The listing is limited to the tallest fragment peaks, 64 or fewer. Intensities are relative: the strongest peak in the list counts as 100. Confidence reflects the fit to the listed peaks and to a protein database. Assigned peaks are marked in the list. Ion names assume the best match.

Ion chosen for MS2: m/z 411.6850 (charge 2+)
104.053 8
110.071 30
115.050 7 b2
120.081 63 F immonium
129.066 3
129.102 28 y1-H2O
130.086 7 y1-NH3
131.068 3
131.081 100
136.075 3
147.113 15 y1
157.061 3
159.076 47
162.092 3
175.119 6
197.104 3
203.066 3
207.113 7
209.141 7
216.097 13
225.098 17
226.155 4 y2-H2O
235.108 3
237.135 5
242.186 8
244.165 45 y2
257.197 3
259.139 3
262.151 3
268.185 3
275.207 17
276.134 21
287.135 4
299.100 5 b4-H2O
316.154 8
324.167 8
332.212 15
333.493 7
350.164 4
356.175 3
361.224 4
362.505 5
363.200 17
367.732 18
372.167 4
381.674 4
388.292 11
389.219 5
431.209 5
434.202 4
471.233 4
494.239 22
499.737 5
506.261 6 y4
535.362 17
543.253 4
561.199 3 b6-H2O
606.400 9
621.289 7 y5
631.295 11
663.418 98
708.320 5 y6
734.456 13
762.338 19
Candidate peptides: {"GGSDFDPK": "99%"}
Calculated mass: 821.3555 Da
Precursor mass error: -0.1 ppm
Matched intensity: 23%
Cleavages seen: 5 of 7
Protein: Glutamate dehydrogenase (Amuc_2051, B2UP90)
Protein's organism: Akkermansia muciniphila
Observed mass: 821.355 Da
Looks chimeric with: FSHVMHMTSR (3+, m/z 411.53): 175.12: y1 | 235.11: b2 | 262.15: y2 | 363.20: y3 | 372.17: b3 | 471.23: b4 | 494.24: y4 | 631.30: y5 | 762.34: y6

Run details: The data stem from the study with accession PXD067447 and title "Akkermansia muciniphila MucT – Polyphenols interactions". Taxon: Akkermansia muciniphila ATCC BAA-835. The sample: strain: MucT (ATCC BAA-835); material: cells; medium: basal medium; treatment: vehicle control; time: 21 h. Peptides were generated by digestion with trypsin. Recorded with HCD fragmentation (instrument: Orbitrap Exploris 480).